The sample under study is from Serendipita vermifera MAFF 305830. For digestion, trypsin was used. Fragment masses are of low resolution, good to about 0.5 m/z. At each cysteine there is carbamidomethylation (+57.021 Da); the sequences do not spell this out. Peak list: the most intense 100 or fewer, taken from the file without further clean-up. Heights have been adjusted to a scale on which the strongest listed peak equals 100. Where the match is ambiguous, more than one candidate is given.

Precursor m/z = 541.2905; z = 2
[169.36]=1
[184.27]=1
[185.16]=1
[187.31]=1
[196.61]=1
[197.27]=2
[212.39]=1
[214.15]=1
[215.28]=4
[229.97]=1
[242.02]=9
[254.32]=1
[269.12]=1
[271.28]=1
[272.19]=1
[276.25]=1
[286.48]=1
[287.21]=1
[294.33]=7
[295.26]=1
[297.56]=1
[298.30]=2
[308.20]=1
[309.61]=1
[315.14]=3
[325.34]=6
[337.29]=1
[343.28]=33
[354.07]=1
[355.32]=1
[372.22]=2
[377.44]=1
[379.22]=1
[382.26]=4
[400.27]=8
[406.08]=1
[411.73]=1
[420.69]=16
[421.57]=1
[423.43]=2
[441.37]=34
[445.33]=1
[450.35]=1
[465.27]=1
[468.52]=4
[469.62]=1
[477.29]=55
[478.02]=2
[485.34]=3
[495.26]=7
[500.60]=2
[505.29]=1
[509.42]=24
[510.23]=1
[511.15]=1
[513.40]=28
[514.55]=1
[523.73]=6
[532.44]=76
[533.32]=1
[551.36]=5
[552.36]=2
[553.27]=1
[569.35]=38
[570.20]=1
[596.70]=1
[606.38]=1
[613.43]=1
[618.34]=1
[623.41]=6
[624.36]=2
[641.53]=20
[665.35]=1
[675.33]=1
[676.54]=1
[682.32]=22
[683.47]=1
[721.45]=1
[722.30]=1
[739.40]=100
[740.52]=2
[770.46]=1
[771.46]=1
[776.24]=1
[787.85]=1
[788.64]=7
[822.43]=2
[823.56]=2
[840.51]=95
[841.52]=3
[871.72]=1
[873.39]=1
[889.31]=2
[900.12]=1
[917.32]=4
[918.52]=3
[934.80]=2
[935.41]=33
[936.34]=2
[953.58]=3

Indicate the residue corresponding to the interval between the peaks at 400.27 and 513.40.
Between the peaks lies a gap of 113.13, matching leucine or isoleucine (L/I), for which the residue mass is 113.08.

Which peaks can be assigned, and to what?
y6 = 739.40, y7 = 840.51, precursor-H2O++ = 532.44, y8++ = 477.29, y4 = 569.35, y3 = 441.37, b9 = 935.41, b4 = 343.28, b6 = 513.40, y5 = 682.32, b7 = 641.53, y7++ = 420.69, b3 = 242.02, b5 = 400.27, b6-H2O = 495.26, y2 = 294.33, b8 = 788.64, b7-H2O = 623.41, b4-H2O = 325.34, y4-H2O = 551.36, b5-H2O = 382.26, a4 = 315.14, a6 = 485.34, y8 = 953.58, y7 iso1 = 841.52, y7-H2O = 822.43, y6 iso1 = 740.52, b9 iso1 = 936.34, y5 iso1 = 683.47, b6 iso1 = 514.55, y4 iso1 = 570.20

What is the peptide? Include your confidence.
GAITGLQFM[Oxidation]K (0.99)

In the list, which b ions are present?
b3, b4, b5, b6, b7, b8 and b9.